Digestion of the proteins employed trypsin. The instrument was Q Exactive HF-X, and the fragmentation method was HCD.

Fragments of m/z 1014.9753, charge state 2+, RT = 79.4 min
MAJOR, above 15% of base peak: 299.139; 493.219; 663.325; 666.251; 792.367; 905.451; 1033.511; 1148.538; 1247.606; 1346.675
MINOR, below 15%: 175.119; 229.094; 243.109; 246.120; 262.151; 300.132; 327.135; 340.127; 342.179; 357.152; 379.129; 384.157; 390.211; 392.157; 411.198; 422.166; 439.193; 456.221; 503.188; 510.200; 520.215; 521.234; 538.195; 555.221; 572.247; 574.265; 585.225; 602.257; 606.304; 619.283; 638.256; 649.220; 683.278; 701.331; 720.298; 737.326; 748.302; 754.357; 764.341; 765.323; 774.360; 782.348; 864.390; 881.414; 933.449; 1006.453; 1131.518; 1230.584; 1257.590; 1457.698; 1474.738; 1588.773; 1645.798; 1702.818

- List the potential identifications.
  #1 YYGGNQVVDQIEGLCQSR (high)

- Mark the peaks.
  175.119,y1
262.151,y2
390.211,y3
493.219,y4
606.304,y5
663.325,y6
792.367,y7
905.451,y8
1033.511,y9
1148.538,y10
1247.606,y11
1346.675,y12
1474.738,y13
1588.773,y14
1645.798,y15
1702.818,y16
933.449,y17++
327.135,b2
384.157,b3
555.221,b5
683.278,b6
782.348,b7
881.414,b8
774.360,y7-H2O
1131.518,y10-NH3
1230.584,y11-NH3
1457.698,y13-NH3
538.195,b5-NH3
666.251,b6-NH3
764.341,b7-H2O
765.323,b7-NH3
864.390,b8-NH3
299.139,a2
754.357,a7
229.094,internal GGN
243.109,internal NQ
300.132,internal GNQ
342.179,internal NQV
357.152,internal GGNQ
392.157,internal YGGN

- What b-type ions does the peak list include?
  b2, b3, b5, b6, b7 and b8.

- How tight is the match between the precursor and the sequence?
  Calculation gives m/z 1014.9758, hence an error of -0.5 ppm.

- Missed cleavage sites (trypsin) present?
  No.